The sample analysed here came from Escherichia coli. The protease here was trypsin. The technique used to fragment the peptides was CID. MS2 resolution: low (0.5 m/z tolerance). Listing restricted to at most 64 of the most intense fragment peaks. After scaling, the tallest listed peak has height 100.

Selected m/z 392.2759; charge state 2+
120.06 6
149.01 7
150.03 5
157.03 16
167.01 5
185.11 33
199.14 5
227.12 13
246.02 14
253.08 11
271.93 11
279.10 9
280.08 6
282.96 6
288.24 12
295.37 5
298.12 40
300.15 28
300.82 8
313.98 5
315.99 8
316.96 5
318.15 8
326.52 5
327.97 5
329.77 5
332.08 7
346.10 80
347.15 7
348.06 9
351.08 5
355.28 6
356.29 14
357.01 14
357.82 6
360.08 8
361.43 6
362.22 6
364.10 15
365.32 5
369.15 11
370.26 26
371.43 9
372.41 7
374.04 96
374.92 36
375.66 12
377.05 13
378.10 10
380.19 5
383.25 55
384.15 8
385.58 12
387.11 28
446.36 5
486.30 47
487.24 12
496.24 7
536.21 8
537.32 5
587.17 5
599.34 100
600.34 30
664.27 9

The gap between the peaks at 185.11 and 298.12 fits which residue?
It works out to 113.01, which fits leucine or isoleucine (L/I) (residue mass 113.08).

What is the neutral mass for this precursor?
782.537 Da, obtained as 2 × (m/z − 1.00728).

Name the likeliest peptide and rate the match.
1) ALLVVLR [firm]

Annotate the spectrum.
- a2 or y1-H2O, 157.03
- b2-H2O, 167.01
- b2, 185.11
- y2, 288.24
- b3, 298.12
- y5(2+), 300.15
- y3-H2O or a4, 369.15
- precursor-H2O(2+), 383.25
- y3, 387.11
- y4, 486.30
- y4 iso1, 487.24
- b5, 496.24
- y5, 599.34
- y5 iso1, 600.34

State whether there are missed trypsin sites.
None present.

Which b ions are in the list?
b2, b3 and b5.

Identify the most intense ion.
m/z 599.34: y5, the last 5 residues (LVVLR), charge 1+.